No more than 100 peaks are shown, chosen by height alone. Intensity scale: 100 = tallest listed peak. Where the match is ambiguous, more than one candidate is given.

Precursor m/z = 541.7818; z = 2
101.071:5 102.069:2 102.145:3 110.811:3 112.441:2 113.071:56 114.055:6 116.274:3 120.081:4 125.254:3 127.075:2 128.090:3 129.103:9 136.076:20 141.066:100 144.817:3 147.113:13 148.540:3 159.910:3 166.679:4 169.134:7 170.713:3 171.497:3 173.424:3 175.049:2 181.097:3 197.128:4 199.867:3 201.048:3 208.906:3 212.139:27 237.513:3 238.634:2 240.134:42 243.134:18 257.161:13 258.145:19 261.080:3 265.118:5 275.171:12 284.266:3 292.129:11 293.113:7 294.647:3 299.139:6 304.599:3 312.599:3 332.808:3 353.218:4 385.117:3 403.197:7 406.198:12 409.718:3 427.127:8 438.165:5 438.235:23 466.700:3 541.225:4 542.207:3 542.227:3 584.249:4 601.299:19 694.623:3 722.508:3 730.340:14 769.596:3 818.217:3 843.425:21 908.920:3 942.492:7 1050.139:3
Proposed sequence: [Carbamyl]-PVLEYYQK, confident
Mass error: +4.3 ppm; Share of listed intensity explained: 74%; Cleavages seen: 7 of 7; Protein: GTP:AMP phosphotransferase AK3, mitochondrial (AK3, Q9UIJ7); Location: 182-189; Species: Homo sapiens; Precursor neutral mass: 1081.549 Da; Order not shown by the fragments: none
Fragment ions:
imm Q: 101.071
a1: 113.071
y1-H2O: 129.103
imm Y: 136.076
b1: 141.066
y1: 147.113
a2: 212.139
b2: 240.134
int(LE): 243.134
y2-H2O: 257.161
y2-NH3: 258.145
int(EY-CO): 265.118
y2: 275.171
int(YQ): 292.129
int(EY): 293.113
b3: 353.218
int(LEY): 406.198
y3: 438.235
y4: 601.299
y5: 730.340
y6: 843.425
y7: 942.492

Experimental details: The sample analysed here came from Homo sapiens. The protease used was trypsin. Fragmentation was carried out by HCD.